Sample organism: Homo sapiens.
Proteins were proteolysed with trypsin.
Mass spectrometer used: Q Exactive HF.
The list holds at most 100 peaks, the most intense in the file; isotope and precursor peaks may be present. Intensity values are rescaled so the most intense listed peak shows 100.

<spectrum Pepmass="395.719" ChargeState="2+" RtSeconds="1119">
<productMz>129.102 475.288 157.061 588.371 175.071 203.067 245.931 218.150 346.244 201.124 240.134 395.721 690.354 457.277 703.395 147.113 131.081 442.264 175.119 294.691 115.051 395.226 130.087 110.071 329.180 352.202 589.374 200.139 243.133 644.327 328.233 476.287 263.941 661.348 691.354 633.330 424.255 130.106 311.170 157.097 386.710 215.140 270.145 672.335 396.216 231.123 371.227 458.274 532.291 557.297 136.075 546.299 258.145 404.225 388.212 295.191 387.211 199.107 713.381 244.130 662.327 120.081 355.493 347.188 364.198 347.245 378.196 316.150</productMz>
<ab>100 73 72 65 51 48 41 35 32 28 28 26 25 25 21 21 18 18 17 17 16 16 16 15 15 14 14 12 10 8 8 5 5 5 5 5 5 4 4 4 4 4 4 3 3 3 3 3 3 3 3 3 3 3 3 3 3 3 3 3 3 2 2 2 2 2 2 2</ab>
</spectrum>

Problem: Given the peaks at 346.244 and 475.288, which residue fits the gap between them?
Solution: Subtraction gives 129.044, which matches the residue mass of glutamate (E) (129.043).

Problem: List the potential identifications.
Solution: SDIEKAK [confident, 99%]

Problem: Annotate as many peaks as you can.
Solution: 147.113 y_1, 218.150 y_2, 346.244 y_3, 475.288 y_4, 588.371 y_5, 294.691 y_5^2, 703.395 y_6, 352.202 y_6^2, 203.067 b_2, 316.150 b_3, 644.327 b_6, 129.102 y_1-H2O, 130.087 y_1-NH3, 200.139 y_2-H2O, 201.124 y_2-NH3, 328.233 y_3-H2O, 457.277 y_4-H2O, 175.071 a_2, 386.710 precursor-H2O^2, 395.721 precursor^2, 215.140 int. IE-CO, 240.134 int. EK-H2O, 243.133 int. IE, 258.145 int. EK, 311.170 int. EKA-H2O, 329.180 int. EKA, 371.227 int. IEK, 442.264 int. IEKA, 130.106 y_1-H2O+i, 295.191 y_5^2+i, 347.245 y_3+i, 387.211 precursor-H2O^2+i, 476.287 y_4+i, 589.374 y_5+i
Another precursor seems to contribute: VGSAAQTR, 2+, precursor 395.21. Ions: 157.097 b_2, 175.119 y_1, 244.130 b_3, 404.225 y_3, 546.299 y_5, 633.330 y_6, 690.354 y_7